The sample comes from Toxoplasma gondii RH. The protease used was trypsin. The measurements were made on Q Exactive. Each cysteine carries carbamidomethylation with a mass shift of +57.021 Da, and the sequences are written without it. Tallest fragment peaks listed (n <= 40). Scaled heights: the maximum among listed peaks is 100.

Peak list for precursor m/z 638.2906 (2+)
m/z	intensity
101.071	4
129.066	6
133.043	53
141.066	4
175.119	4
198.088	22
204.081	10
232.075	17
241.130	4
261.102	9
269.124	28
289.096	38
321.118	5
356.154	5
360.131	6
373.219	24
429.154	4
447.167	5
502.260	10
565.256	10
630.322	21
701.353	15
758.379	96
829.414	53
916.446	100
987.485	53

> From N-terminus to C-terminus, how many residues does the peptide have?
It contains 13 residues.

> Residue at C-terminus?
R = arginine.

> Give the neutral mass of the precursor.
The expression (m/z − 1.00728) × 2 evaluates to 1274.567 Da.

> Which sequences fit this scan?
1. GACASAGAQEPTR: very strong

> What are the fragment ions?
175.119,y1
373.219,y3
502.260,y4
630.322,y5
701.353,y6
758.379,y7
829.414,y8
916.446,y9
987.485,y10
129.066,b2
289.096,b3
360.131,b4
447.167,b5
565.256,y11-H2O++
429.154,b5-H2O
101.071,a2
261.102,a3
204.081,internal AC-CO
232.075,internal AC
133.043,imm(C(cam))

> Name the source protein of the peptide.
Uncharacterized protein (BN1205_097440, B9PIK4), residues 248 to 260.

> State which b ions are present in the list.
b2, b3, b4 and b5.